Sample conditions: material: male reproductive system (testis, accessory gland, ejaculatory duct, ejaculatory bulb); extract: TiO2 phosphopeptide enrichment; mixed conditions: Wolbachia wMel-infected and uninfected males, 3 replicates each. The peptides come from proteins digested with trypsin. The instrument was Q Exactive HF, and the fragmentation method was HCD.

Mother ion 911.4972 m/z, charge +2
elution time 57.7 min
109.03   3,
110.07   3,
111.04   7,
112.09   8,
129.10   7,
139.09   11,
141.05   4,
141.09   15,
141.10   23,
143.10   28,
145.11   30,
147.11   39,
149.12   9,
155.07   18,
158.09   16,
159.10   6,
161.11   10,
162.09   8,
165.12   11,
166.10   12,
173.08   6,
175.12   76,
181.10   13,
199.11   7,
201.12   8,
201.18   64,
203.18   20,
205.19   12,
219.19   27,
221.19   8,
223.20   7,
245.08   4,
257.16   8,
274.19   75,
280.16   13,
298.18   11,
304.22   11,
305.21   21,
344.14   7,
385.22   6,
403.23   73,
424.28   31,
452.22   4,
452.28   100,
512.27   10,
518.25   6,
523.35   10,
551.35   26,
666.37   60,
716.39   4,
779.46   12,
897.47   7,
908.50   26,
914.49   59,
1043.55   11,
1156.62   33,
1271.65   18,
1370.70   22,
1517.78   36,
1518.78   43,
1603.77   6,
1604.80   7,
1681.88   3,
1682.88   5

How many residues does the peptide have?
A total of 13 residues.

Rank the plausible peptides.
[iTRAQ8plex]-FVDLEPTVVDEVR
Confidence in the match: almost certain, 99%

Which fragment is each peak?
452.28 [b_1], 175.12 [y_1], 274.19 [y_2], 403.23 [y_3], 666.37 [b_3], 914.49 [y_8], 1156.62 [y_10], 424.28 [a_1], 908.50 [b_5], 551.35 [b_2], 1370.70 [y_12], 1271.65 [y_11], 158.09 [y_1-NH3], 181.10 [int PT-H2O], 280.16 [int PTV-H2O], 779.46 [b_4], 298.18 [int PTV], 1043.55 [y_9], 512.27 [int PTVVD], 523.35 [a_2], 257.16 [y_2-NH3], 201.12 [int TV], 112.09 [imm(R-NH3)], 344.14 [int VDE], 897.47 [y_8-NH3], 199.11 [int PT], 385.22 [y_3-H2O], 518.25 [y_4], 716.39 [y_6], 245.08 [int DE]

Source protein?
Tubulin alpha-2 chain (alphaTub85E, P06604), residues 67 to 79 (other genes whose proteins hold it: 11).

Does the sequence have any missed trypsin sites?
Missed cleavages: none.